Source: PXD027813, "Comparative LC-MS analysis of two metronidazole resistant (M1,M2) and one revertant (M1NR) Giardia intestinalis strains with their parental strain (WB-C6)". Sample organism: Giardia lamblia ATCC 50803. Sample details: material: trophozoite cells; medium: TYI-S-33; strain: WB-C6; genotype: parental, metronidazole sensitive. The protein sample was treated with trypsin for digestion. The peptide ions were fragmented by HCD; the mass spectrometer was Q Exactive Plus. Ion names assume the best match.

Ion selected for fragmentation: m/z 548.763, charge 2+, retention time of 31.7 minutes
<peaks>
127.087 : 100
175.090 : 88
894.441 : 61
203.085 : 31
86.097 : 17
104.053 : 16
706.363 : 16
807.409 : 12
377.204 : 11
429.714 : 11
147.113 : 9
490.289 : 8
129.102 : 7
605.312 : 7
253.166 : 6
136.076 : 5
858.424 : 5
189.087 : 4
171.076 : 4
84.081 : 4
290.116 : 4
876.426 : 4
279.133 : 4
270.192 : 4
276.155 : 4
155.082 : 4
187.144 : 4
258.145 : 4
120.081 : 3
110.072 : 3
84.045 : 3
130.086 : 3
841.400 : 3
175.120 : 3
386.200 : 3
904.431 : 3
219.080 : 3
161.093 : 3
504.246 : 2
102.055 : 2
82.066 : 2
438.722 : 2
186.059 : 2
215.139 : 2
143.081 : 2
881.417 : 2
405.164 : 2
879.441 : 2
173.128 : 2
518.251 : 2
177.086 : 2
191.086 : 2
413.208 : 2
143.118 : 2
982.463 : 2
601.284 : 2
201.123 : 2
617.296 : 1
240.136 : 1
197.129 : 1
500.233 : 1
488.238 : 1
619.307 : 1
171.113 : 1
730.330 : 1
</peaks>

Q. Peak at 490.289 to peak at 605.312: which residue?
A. Here the gap is 115.023, a match for aspartate (D) with its residue mass of 115.027.

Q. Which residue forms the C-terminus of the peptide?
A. Lysine (K).

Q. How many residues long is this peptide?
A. 10 amino acid residues.

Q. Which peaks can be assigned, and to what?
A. 147.113: y1 +K, 276.155: y2 +E, 377.204: y3 +T, 490.289: y4 +L, 605.312: y5 +D, 706.363: y6 +T, 807.409: y7 +T, 894.441: y8 +S, 203.085: b2 +AM, 290.116: b3 +S, 129.102: y1-H2O, 130.086: y1-NH3, 258.145: y2-H2O, 876.426: y8-H2O, 438.722: y8-H2O++, 175.090: a2, 161.093: internal ST-CO, 171.076: internal ST-H2O, 187.144: internal LT-CO, 189.087: internal ST, 191.086: internal MS-CO, 197.129: internal LT-H2O, 215.139: internal LT, 219.080: internal MS, 405.164: internal STTD, 84.045: E-H2O immonium, 84.081: K-NH3 immonium, 86.097: L/I immonium, 102.055: E immonium, 104.053: M immonium

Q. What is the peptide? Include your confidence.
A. {"AMSTTDLTEK": "99%"}

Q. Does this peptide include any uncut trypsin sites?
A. Zero missed sites.

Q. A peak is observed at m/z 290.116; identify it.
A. The ion b3 gives the peak at m/z 290.116; it corresponds to the first 3 residues (AMS), charge 1+.

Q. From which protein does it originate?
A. ADP-ribosylation factor (GL50803_007789, A8BSW7, Giardia intestinalis), residues 135 to 144.

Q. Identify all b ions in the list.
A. b2 and b3.